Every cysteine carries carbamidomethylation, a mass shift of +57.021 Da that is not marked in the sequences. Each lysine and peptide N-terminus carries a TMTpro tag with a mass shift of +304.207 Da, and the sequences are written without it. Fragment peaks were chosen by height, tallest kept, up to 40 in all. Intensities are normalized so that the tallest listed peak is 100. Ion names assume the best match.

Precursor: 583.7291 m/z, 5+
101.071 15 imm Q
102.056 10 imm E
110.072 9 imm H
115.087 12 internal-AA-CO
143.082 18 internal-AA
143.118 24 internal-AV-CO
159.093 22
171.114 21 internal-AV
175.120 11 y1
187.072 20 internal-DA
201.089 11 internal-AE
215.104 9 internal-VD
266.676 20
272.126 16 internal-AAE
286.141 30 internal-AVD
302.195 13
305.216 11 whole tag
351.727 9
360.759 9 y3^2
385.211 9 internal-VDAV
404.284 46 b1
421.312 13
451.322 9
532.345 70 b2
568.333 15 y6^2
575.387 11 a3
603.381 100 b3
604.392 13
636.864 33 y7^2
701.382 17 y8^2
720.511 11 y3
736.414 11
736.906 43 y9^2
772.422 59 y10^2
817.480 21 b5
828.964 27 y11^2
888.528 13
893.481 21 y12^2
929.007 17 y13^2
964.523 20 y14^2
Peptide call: VQAVDAVAAELAAEHYHDIKR
Posterior probability: 0.99
Modifications: only the fixed ones; Elemental formula: C117[13C]14H210N32[15N]4O38; Monoisotopic mass: 2913.5958 Da; Matched intensity: 86%; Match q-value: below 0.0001; Species: Mus musculus; Precursor neutral mass: 2913.609 Da

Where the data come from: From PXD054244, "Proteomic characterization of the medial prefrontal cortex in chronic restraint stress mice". The sample material stems from Mus musculus. Recorded for this sample: material: medial prefrontal cortex. Protein cleavage by trypsin. Measurements were performed with Orbitrap Fusion Lumos as the instrument.